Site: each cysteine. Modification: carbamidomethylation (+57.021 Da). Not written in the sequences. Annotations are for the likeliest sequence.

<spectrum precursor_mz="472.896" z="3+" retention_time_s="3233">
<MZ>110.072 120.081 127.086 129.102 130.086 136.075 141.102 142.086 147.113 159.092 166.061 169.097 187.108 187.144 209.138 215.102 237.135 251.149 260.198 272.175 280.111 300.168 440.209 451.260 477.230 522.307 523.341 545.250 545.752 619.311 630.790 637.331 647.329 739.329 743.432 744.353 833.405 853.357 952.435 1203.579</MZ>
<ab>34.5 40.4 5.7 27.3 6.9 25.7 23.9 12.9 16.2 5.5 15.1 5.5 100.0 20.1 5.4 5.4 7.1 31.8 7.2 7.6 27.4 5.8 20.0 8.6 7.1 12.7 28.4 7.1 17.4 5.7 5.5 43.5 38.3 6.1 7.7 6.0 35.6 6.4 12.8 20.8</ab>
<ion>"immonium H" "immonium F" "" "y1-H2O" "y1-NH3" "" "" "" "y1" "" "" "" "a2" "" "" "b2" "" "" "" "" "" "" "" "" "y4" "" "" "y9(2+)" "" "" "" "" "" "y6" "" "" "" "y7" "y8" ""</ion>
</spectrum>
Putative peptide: DVIHVNFDENSK (confidence 0.99)
Modified residues: none
Molecular formula: C61H93N17O22
Explained intensity: 37%
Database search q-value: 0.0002
Precursor neutral mass: 1415.666 Da
Order taken from the database: D1-V2, F7-D8, E9-S11

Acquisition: The biological material was derived from Drosophila melanogaster. Sperm in LDS buffer with reducing agent, 1D SDS-PAGE, in-gel trypsin digestion; nano C18 EASY-spray column, 120 min acetonitrile gradient; Q Exactive, data-dependent Top 20 MS/MS. Recorded for this sample: strain: w1118; material: sperm from seminal vesicles; time: 7 days old; medium: cornmeal medium. Proteins were subjected to digestion with trypsin. Measurements were performed with Q Exactive as the instrument.